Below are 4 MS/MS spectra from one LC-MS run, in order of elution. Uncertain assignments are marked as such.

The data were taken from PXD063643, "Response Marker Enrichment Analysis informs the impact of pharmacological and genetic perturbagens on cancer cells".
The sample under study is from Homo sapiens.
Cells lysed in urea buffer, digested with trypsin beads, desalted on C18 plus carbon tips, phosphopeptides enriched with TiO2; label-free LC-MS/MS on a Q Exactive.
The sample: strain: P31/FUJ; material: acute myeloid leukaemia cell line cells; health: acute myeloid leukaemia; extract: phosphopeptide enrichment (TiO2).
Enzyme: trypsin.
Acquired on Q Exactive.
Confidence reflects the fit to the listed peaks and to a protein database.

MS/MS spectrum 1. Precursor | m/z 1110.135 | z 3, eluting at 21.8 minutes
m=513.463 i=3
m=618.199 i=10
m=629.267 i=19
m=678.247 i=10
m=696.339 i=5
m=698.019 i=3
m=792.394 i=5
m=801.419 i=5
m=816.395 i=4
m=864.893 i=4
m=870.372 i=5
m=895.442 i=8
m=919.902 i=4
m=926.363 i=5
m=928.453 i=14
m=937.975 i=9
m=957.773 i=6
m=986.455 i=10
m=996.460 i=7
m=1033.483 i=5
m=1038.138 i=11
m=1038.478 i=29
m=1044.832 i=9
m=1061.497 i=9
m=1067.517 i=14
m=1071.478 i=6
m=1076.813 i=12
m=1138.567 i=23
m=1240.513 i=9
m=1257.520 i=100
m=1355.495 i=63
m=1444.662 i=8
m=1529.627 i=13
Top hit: KDPAFGGKHEAPSS[Phospho]PISGQPC[Carbamidomethyl]GDDQNAS[Phospho]PSK at M+2 (weak) / KDPAFGGKHEAPSS[Phospho]PISGQPC[Carbamidomethyl]GDDQNASPS[Phospho]K at M+2 (very weak) / KDPAFGGKHEAPS[Phospho]SPISGQPC[Carbamidomethyl]GDDQNAS[Phospho]PSK at M+2 (very weak)
The site of the modification is ambiguous.
Fragment matches under the best match: 629.27 -> y12-H3PO4²⁺, 678.25 -> y12²⁺, 696.34 -> b14-H3PO4²⁺, 801.42 -> b8, 926.36 -> y8, 986.46 -> b19²⁺, 1067.52 -> b10, 1076.81 -> p-H3PO4³⁺, 1138.57 -> b11, 1257.52 -> y12-H3PO4, 1355.50 -> y12, 1529.63 -> y15-H3PO4

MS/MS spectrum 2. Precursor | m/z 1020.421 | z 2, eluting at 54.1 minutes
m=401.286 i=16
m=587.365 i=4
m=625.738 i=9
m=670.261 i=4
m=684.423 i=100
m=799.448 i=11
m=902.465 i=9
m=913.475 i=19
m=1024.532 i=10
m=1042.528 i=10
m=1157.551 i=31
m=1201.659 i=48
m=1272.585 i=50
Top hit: LDES[Phospho]NEDDENDPWLIR (very strong)
Fragment matches: 401.29 -> y3, 587.37 -> y4, 670.26 -> b6-H3PO4, 684.42 -> y5, 799.45 -> y6, 913.48 -> y7, 1024.53 -> y8-H2O, 1042.53 -> y8, 1157.55 -> y9, 1272.59 -> y10

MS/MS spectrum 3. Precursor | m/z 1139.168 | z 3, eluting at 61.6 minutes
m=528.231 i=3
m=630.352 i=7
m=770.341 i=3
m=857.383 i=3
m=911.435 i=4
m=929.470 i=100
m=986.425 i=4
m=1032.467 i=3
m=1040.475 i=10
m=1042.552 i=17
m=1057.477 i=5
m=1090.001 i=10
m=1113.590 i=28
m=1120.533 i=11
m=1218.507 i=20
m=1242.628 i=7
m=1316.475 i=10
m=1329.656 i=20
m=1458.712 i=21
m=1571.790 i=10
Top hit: S[Phospho]PGKAEAES[Phospho]DALPDDTVIESEALPSDIAAEAR at M+1 (strong)
Fragment matches: 528.23 -> internal PDDTV, 630.35 -> y6, 929.47 -> y9, 1042.55 -> y10, 1113.59 -> y11, 1218.51 -> b12-H3PO4, 1242.63 -> y12, 1316.48 -> b12, 1329.66 -> y13, 1458.71 -> y14, 1571.79 -> y15

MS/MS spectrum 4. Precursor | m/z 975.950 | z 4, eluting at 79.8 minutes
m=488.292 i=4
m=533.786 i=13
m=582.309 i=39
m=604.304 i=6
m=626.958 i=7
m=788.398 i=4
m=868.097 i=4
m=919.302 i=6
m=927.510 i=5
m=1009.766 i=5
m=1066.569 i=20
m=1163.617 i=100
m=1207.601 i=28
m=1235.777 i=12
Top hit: SVNEDDNPPS[Phospho]PIGGDM[Oxidation]MDSLISQLQPPPQQQPFPK at M+1 (very weak) / SVNEDDNPPSPIGGDM[Oxidation]MDSLIS[Phospho]QLQPPPQQQPFPK at M+1 (very weak) / SVNEDDNPPSPIGGDM[Oxidation]MDS[Phospho]LISQLQPPPQQQPFPK at M+1 (very weak)
The site of the modification is ambiguous.
Fragment matches under the best match: 488.29 -> y4, 533.79 -> y9²⁺, 582.31 -> y10²⁺, 1066.57 -> y9, 1163.62 -> y10